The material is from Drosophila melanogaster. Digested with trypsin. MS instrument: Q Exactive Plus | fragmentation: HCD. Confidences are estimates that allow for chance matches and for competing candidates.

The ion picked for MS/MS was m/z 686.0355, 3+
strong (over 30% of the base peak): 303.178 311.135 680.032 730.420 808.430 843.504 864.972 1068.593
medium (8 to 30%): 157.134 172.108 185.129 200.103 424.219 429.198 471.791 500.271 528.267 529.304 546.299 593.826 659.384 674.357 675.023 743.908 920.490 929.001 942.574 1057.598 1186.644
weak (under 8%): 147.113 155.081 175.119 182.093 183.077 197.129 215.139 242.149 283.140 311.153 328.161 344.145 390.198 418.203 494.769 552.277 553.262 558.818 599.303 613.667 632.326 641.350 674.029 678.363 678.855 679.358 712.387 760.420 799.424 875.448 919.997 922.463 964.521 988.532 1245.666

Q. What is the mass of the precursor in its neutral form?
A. Mass (neutral) 2055.085 Da, computed as (m/z − 1.00728) × 3.

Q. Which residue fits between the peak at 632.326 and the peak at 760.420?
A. The observed gap, 128.094, agrees with the residue mass of lysine (K), 128.095.

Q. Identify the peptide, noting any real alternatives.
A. QAQLELQEKIDKLENEK, 0.99

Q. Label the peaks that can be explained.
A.
p-H2O^3	680.032
y13^2	808.430
b3-NH3	311.135
y14^2	864.972
y12^2	743.908
y15^2	929.001
y15-NH3^2	920.490
b2	200.103
a2	172.108
b4-NH3	424.219
y8	988.532
b2-NH3	183.077
y7	875.448
y13-H2O^2	799.424
b2-H2O	182.093
y9^2	558.818
y16^2	964.521
y5	632.326
b5-NH3	553.262
y10	1245.666
y1	147.113
y6	760.420
y8^2	494.769
b8-H2O	922.463
y11-H2O^2	678.363
y3	390.198
y15-H2O^2	919.997
b3	328.161
y11-NH3^2+i	679.358
y11-NH3^2	678.855
QL internal	242.149
b5-H2O	552.277

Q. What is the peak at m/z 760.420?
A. At m/z 760.420 the ion is y6, which denotes the last 6 residues (KLENEK), charge 1+.

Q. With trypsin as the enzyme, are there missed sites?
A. Missed cleavages: 2; C-terminal to K9 and K12.